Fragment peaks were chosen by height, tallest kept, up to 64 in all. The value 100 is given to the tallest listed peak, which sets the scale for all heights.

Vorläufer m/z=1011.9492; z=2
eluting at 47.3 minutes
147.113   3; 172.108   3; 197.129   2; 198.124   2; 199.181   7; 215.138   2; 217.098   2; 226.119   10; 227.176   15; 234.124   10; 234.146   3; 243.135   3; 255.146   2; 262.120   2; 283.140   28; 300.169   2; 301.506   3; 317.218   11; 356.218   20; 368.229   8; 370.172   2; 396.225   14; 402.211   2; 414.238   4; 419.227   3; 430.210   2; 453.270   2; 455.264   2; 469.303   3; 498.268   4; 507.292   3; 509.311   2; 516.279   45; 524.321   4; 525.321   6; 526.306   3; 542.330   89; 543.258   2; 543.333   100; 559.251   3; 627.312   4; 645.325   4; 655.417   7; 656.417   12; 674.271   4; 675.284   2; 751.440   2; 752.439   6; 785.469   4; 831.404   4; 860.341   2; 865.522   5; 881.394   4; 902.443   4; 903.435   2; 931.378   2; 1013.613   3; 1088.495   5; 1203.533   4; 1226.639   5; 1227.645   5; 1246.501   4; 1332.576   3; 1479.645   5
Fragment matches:
147.11 y(1)
234.12 a(2)
234.15 y(2)
262.12 b(2)
419.23 y(4)
498.27 y(5)-H2O
516.28 y(5)
627.31 y(6)-H2O
645.33 y(6)
831.40 y(7)
881.39 y(16)(2+)
902.44 y(8)
1088.50 y(10)
1203.53 y(11)
1332.58 y(12)
1479.65 y(13)
Call: NFPGQFEDGEAWEPGQSK
ID confidence: 99%
PTMs: none; Elemental formula: C90H123N23O31; Bonds covered: 12 of 17; Observed mass: 2021.884 Da

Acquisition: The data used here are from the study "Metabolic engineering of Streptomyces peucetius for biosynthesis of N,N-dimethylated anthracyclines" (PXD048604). Source organism: Streptomyces peucetius subsp. caesius. The proteins underwent trypsin digestion. Instrument: Q Exactive HF, HCD.